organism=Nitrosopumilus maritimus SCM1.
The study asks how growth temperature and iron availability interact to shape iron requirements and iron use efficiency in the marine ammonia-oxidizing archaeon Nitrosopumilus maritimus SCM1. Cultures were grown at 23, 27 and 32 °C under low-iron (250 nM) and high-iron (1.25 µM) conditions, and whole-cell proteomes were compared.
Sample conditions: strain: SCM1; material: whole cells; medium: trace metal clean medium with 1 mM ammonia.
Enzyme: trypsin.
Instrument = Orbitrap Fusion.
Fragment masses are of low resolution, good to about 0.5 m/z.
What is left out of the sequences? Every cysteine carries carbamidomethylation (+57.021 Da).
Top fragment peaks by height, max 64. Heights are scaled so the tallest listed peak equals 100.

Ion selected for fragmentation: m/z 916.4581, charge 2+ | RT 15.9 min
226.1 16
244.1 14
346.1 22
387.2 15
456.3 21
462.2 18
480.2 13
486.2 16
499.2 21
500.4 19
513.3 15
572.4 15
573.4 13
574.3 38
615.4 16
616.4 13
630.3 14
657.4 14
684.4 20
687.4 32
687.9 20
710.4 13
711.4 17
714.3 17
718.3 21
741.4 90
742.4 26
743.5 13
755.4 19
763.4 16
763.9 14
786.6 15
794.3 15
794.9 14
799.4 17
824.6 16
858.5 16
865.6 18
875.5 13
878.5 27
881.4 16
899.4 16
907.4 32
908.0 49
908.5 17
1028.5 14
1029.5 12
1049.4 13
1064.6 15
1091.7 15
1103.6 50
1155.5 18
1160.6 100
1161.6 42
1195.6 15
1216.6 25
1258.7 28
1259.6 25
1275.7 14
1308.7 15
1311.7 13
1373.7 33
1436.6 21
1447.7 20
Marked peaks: y11 1160.6, y7 741.4, y10 1103.6, y11 iso1 1161.6, y13 1373.7, p-H2O^2+ 907.4, y13^2+ 687.4, y8 878.5, y7 iso1 742.4, y12 1259.6, b3 346.1, b7-H2O 711.4, b10 1091.7, b15^2+ 763.9
Shortlist:
1. IMTLNVGPQHPGSGHMR | 99%
Modified residues: none
Formula: C77H126N26O22S2
Monoisotopic mass: 1830.8981 Da
Share of listed intensity explained: 38%
Protein: NADH dehydrogenase (Quinone) (Nmar_0279, A9A347)
Protein's organism: Nitrosopumilus maritimus
Precursor neutral mass: 1830.902 Da
Residues whose order the peaks leave open: I1-T3, P8-Q9, P11-H15, M16-R17